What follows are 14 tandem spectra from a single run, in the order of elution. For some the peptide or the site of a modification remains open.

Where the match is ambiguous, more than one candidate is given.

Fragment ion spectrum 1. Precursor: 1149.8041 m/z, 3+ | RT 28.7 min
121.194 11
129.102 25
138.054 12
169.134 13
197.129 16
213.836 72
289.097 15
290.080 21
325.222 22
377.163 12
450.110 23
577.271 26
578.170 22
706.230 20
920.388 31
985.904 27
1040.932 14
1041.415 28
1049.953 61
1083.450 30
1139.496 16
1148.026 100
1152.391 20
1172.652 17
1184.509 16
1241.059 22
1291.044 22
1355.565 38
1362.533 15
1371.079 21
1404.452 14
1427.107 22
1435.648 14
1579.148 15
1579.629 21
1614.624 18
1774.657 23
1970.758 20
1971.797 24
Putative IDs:
1. C[+57.0215]EC[+57.0215]QQC[+57.0215]TGQPVKPVC[+57.0215]GSDGNTYNNDC[+57.0215]ELR isolated at M+1 | 0.99
Peaks accounted for: 577.27 [y4]; 920.39 [y7]; 1083.45 [y8]; 1184.51 [y9]; 1355.57 [y11]; 1614.62 [y14]; 1774.66 [y15]; 1970.76 [y17]; 985.90 [y17^2]; 1049.95 [y18^2]; 1148.03 [y20^2]; 1371.08 [y24^2]; 1579.15 [y27^2]; 290.08 [b2]; 450.11 [b3]; 578.17 [b4]; 706.23 [b5]; 1152.39 [b9]; 1040.93 [y18-18^2]; 1139.50 [y20-17^2]; 169.13 [int. PV-28]; 197.13 [int. PV]; 289.10 [int. C[+57.0215]Q]; 325.22 [int. PVK]

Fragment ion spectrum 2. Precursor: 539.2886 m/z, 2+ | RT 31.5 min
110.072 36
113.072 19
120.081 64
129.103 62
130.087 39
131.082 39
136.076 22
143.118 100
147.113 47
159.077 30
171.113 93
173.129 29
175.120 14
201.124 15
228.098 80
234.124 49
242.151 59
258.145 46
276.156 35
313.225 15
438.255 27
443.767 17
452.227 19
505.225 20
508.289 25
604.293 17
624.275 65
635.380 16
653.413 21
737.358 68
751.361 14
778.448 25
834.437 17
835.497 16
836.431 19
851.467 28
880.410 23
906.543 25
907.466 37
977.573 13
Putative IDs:
1. AVAVLGDYNR | 0.99
Peaks accounted for: 175.12 [y1]; 452.23 [y3]; 624.28 [y5]; 737.36 [y6]; 836.43 [y7]; 907.47 [y8]; 171.11 [b2]; 242.15 [b3]; 143.12 [a2]; 136.08 [Y immonium]

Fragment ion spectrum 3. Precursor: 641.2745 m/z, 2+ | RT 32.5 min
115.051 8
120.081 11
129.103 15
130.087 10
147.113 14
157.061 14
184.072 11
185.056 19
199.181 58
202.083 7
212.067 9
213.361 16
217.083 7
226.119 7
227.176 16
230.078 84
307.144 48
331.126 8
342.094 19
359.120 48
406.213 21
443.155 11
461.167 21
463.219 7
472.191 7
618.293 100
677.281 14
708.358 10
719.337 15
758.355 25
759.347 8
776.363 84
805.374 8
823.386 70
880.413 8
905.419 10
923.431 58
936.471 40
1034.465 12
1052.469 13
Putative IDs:
1. NN[+0.9840]EFGTPDVC[+57.0215]K | 0.55
2. N[+0.9840]NEFGTPDVC[+57.0215]K | 0.40
Peaks accounted for for the first candidate: 147.11 [y1]; 307.14 [y2]; 406.21 [y3]; 618.29 [y5]; 719.34 [y6]; 776.36 [y7]; 923.43 [y8]; 1052.47 [y9]; 230.08 [b2]; 359.12 [b3]; 129.10 [y1-18]; 130.09 [y1-17]; 758.36 [y7-18]; 905.42 [y8-18]; 1034.47 [y9-18]; 212.07 [b2-18]; 342.09 [b3-17]; 202.08 [a2]; 331.13 [a3]; 120.08 [F immonium]

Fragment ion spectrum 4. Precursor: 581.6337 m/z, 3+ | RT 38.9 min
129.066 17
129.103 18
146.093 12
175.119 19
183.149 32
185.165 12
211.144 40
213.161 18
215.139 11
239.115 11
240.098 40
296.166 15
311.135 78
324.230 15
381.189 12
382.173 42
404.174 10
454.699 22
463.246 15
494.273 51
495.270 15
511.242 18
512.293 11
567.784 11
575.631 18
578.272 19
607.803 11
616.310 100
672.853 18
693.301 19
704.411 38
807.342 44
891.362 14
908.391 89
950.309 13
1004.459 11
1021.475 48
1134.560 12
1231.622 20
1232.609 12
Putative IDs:
1. QQAALPLLTNDDC[+57.0215]KR | 0.99
Peaks accounted for: 175.12 [y1]; 463.25 [y3]; 578.27 [y4]; 693.30 [y5]; 807.34 [y6]; 404.17 [y6^2]; 908.39 [y7]; 454.70 [y7^2]; 1021.48 [y8]; 511.24 [y8^2]; 1134.56 [y9]; 567.78 [y9^2]; 1231.62 [y10]; 616.31 [y10^2]; 672.85 [y11^2]; 891.36 [y7-17]; 239.12 [b2-18]; 240.10 [b2-17]; 311.14 [b3-17]; 381.19 [b4-18]; 382.17 [b4-17]; 494.27 [b5-18]; 704.41 [b7-18]; 575.63 [p-18^3]; 183.15 [int. LP-28]; 211.14 [int. LP]; 215.14 [int. LT]; 324.23 [int. LPL]

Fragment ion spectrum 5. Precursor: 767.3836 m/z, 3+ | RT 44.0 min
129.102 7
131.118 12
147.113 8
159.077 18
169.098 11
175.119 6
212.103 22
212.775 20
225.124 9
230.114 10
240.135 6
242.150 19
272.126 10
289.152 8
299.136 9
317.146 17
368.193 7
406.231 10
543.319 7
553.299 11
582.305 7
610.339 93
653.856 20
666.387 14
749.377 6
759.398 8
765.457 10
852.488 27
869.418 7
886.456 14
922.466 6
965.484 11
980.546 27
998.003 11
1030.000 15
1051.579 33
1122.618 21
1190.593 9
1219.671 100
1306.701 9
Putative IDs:
1. LQESAPNRVDPFM[+15.9949]ANAPAEVK | 0.35
2. anything else | 0.65
Peaks accounted for: 147.11 [y1]; 543.32 [y5]; 1190.59 [y11]; 886.46 [y16^2]; 965.48 [y18^2]; 1030.00 [y19^2]; 242.15 [b2]; 129.10 [y1-18]; 998.00 [y19-64^2]; 225.12 [b2-17]

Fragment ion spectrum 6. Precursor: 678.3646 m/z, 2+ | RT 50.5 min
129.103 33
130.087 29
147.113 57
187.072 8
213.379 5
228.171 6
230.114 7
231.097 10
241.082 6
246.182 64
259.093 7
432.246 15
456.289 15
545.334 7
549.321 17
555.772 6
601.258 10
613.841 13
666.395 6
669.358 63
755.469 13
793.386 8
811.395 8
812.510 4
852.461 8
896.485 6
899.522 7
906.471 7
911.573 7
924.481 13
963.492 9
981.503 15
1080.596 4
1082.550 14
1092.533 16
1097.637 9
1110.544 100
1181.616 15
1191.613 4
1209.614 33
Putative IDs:
1. EEADRPLLGEVK | 0.99
Peaks accounted for: 147.11 [y1]; 246.18 [y2]; 432.25 [y4]; 545.33 [y5]; 755.47 [y7]; 911.57 [y8]; 456.29 [y8^2]; 1097.64 [y10]; 549.32 [y10^2]; 613.84 [y11^2]; 259.09 [b2]; 601.26 [b5]; 811.40 [b7]; 924.48 [b8]; 981.50 [b9]; 1110.54 [b10]; 555.77 [b10^2]; 1209.61 [b11]; 129.10 [y1-18]; 130.09 [y1-17]; 228.17 [y2-18]; 241.08 [b2-18]; 793.39 [b7-18]; 906.47 [b8-18]; 963.49 [b9-18]; 1092.53 [b10-18]; 1191.61 [b11-18]; 231.10 [a2]; 896.49 [a8]; 1082.55 [a10]; 1181.62 [a11]; 669.36 [p-18^2]; 187.07 [int. AD]

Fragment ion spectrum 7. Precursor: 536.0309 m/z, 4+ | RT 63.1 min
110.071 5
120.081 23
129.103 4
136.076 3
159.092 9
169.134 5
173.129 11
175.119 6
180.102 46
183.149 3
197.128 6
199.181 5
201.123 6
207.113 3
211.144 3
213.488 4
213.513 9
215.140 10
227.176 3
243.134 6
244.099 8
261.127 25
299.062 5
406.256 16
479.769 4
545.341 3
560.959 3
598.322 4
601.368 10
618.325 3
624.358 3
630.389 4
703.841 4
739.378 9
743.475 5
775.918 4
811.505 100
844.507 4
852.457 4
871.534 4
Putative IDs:
1. FSTGGENKPAIWIDAGIHAR isolated at M+1 | 0.60
2. anything else | 0.40
Peaks accounted for: 175.12 [y1]; 624.36 [y6]; 739.38 [y7]; 852.46 [y8]; 207.11 [a2]; 110.07 [H immonium]; 120.08 [F immonium]; 159.09 [W immonium]

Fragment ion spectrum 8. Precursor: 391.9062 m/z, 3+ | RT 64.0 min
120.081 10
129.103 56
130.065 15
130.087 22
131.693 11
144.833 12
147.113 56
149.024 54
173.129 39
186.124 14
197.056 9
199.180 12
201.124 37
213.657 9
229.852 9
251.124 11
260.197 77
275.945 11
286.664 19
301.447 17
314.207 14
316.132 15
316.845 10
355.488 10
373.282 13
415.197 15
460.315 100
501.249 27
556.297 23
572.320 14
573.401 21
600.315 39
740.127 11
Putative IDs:
1. GKWEVISILK isolated at M+1 | 0.99
Peaks accounted for: 147.11 [y1]; 260.20 [y2]; 373.28 [y3]; 460.32 [y4]; 573.40 [y5]; 186.12 [b2]; 501.25 [b4]; 251.12 [b4^2]; 600.32 [b5]; 129.10 [y1-18]; 130.09 [y1-17]; 572.32 [a5]; 173.13 [int. IS-28]; 201.12 [int. IS]; 314.21 [int. ISI]; 316.13 [int. WE]; 415.20 [int. WEV]

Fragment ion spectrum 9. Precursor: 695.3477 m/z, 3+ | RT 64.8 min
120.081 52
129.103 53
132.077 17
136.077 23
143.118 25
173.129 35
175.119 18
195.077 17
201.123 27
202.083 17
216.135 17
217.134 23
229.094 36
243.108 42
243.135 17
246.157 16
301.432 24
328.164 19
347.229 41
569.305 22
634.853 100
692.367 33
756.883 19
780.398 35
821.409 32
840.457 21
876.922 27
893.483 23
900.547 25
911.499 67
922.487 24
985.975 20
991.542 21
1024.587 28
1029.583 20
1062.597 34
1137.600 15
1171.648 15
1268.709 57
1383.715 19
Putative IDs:
1. ISNQEEDPFIAIH[+57.0215]ADSKL | 0.50
2. ISNQEEDPFIAIHAD[+57.0215]SKL | 0.25
3. anything else | 0.25
Peaks accounted for for the first candidate: 347.23 [y3]; 840.46 [y7]; 911.50 [y8]; 1024.59 [y9]; 1171.65 [y10]; 1268.71 [y11]; 634.85 [y11^2]; 1383.72 [y12]; 692.37 [y12^2]; 756.88 [y13^2]; 821.41 [y14^2]; 985.98 [y17^2]; 201.12 [b2]; 893.48 [y8-18]; 876.92 [y15-17^2]; 173.13 [a2]; 202.08 [int. SN]; 216.14 [int. SK]; 243.11 [int. NQ]; 120.08 [F immonium]

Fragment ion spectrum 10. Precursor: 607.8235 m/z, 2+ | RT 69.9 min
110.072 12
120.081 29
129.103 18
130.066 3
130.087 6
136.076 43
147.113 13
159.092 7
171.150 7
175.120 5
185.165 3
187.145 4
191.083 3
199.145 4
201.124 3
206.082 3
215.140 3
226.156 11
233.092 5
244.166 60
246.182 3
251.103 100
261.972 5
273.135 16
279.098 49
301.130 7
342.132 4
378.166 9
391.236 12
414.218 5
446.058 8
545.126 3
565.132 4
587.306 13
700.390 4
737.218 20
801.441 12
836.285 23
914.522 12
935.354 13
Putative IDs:
1. NWLTLPEDVK | 0.99
Peaks accounted for: 147.11 [y1]; 246.18 [y2]; 587.31 [y5]; 700.39 [y6]; 801.44 [y7]; 914.52 [y8]; 301.13 [b2]; 414.22 [b3]; 129.10 [y1-18]; 130.09 [y1-17]; 273.14 [a2]; 159.09 [W immonium]

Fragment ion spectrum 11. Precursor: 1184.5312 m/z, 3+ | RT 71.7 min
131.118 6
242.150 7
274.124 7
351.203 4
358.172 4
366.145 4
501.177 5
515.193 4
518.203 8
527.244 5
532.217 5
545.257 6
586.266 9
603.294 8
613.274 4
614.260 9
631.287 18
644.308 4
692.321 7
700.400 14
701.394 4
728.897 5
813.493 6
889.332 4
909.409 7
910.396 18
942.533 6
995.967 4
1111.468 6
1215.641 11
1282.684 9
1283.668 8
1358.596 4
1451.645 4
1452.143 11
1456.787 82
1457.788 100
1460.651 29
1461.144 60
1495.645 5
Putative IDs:
1. LC[+57.0215]GSNVPSTFQTTDNSLYAHFVSDGSNEGN[+0.9840]GFK | 0.45
2. LC[+57.0215]GSNVPSTFQTTDNSLYAHFVSDGSN[+0.9840]EGNGFK | 0.05
3. anything else | 0.50
Peaks accounted for for the first candidate: 351.20 [y3]; 910.40 [y9]; 1358.60 [y13]; 1495.65 [y14]; 1461.14 [y27^2]; 274.12 [b2]; 532.22 [b5]; 631.29 [b6]; 1452.14 [y27-18^2]; 515.19 [b5-17]; 613.27 [b6-18]; 614.26 [b6-17]; 603.29 [a6]; 358.17 [int. GSNV]

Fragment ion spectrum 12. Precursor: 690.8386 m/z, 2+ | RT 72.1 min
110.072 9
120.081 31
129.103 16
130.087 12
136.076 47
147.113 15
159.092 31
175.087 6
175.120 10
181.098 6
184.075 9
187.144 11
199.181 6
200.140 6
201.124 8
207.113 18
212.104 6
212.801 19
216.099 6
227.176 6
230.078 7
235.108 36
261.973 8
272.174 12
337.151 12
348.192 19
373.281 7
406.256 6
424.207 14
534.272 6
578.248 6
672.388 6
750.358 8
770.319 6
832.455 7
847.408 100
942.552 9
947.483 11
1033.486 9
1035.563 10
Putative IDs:
1. SFLWPGFGENAR | 0.85
2. anything else | 0.15
Peaks accounted for: 175.12 [y1]; 750.36 [y7]; 847.41 [y8]; 424.21 [y8^2]; 1033.49 [y9]; 235.11 [b2]; 348.19 [b3]; 534.27 [b4]; 207.11 [a2]; 120.08 [F immonium]; 159.09 [W immonium]

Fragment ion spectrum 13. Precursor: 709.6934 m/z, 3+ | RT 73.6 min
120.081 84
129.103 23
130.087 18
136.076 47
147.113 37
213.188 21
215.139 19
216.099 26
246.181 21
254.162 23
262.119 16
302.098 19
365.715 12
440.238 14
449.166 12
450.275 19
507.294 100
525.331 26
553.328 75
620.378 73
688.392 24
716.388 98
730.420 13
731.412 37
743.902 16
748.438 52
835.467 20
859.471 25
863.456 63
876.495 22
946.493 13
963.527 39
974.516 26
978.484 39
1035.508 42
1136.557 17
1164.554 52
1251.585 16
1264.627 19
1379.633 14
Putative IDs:
1. RPWIYFN[+0.9840]GESQQIGGFVK | 0.99
Peaks accounted for: 147.11 [y1]; 246.18 [y2]; 450.28 [y4]; 507.29 [y5]; 620.38 [y6]; 748.44 [y7]; 876.50 [y8]; 963.53 [y9]; 1264.63 [y12]; 254.16 [b2]; 440.24 [b3]; 553.33 [b4]; 716.39 [b5]; 863.46 [b6]; 978.48 [b7]; 1035.51 [b8]; 1164.55 [b9]; 1251.59 [b10]; 1379.63 [b11]; 129.10 [y1-18]; 130.09 [y1-17]; 731.41 [y7-17]; 859.47 [y8-17]; 946.49 [y9-17]; 525.33 [a4]; 688.39 [a5]; 835.47 [a6]; 1136.56 [a9]; 216.10 [int. SQ]; 262.12 [int. GGF]; 302.10 [int. N[+0.9840]GE]; 449.17 [int. FN[+0.9840]GE]; 120.08 [F immonium]; 136.08 [Y immonium]

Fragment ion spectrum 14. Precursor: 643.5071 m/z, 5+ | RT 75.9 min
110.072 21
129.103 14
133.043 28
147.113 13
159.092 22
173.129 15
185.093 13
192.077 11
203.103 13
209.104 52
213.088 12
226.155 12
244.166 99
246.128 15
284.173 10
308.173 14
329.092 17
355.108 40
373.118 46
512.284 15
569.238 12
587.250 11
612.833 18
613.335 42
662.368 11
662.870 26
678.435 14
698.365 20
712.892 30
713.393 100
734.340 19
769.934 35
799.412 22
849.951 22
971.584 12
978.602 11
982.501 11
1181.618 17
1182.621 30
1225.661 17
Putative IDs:
1. AHVN[+0.9840]GETVVRPLM[+15.9949]HEFYSDSQTWDIHK | 0.60
2. AHVN[+0.9840]GETVVRP[+15.9949]LMHEFYSDSQTWDIHK | 0.05
3. anything else | 0.35
Peaks accounted for for the first candidate: 147.11 [y1]; 284.17 [y2]; 512.28 [y4]; 698.37 [y5]; 799.41 [y6]; 209.10 [b2]; 308.17 [b3]; 129.10 [y1-18]; 110.07 [H immonium]; 159.09 [W immonium]

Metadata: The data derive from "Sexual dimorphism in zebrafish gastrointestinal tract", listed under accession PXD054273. The origin of the sample is Danio rerio. The sample: material: gastrointestinal tract. The digesting enzyme was trypsin. Instrument and fragmentation method: Q Exactive HF, HCD.